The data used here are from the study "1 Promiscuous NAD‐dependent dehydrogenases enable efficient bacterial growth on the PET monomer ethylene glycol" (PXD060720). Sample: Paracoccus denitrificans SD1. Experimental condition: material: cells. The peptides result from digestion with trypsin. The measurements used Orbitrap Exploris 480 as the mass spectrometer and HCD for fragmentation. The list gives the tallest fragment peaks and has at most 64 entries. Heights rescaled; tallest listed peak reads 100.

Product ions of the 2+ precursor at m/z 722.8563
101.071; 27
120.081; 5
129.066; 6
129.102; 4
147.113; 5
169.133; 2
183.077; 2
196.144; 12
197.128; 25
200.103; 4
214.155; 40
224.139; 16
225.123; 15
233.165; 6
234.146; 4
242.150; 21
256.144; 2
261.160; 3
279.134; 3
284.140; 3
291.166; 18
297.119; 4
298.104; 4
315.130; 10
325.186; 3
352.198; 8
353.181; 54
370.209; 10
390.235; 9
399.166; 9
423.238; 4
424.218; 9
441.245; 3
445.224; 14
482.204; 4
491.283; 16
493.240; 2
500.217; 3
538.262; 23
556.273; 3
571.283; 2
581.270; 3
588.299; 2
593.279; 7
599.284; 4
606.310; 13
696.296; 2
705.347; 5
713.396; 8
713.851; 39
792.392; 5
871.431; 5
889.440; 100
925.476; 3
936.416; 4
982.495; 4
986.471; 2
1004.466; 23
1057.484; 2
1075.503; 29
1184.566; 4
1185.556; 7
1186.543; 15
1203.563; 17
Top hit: QLQADPWDTVGSK [99%]
PTMs: none
Explained intensity: 84%
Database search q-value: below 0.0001
Observed mass: 1443.698 Da
Stretches of unproven order: Q1-L2
Fragment assignments: 101.071 -> a(1), 129.102 -> y(1)-18, 147.113 -> y(1), 200.103 -> internal QA, 214.155 -> a(2), 224.139 -> b(2)-18, 225.123 -> b(2)-17, 234.146 -> y(2), 242.150 -> b(2), 256.144 -> internal PW-28, 284.140 -> internal PW, 291.166 -> y(3), 315.130 -> internal QAD, 352.198 -> b(3)-18, 353.181 -> b(3)-17, 370.209 -> b(3), 390.235 -> y(4), 399.166 -> internal DPW, 423.238 -> b(4)-18, 424.218 -> b(4)-17, 441.245 -> b(4), 445.224 -> y(8)^2, 491.283 -> y(5), 500.217 -> internal PWDT, 538.262 -> y(10)^2, 556.273 -> b(5), 588.299 -> y(6)-18, 593.279 -> y(11)-18^2, 599.284 -> internal PWDTV, 606.310 -> y(6), 713.851 -> p-18^2, 792.392 -> y(7), 871.431 -> y(8)-18, 889.440 -> y(8), 936.416 -> b(8)-18, 1004.466 -> y(9), 1075.503 -> y(10), 1185.556 -> y(11)-18, 1186.543 -> y(11)-17, 1203.563 -> y(11)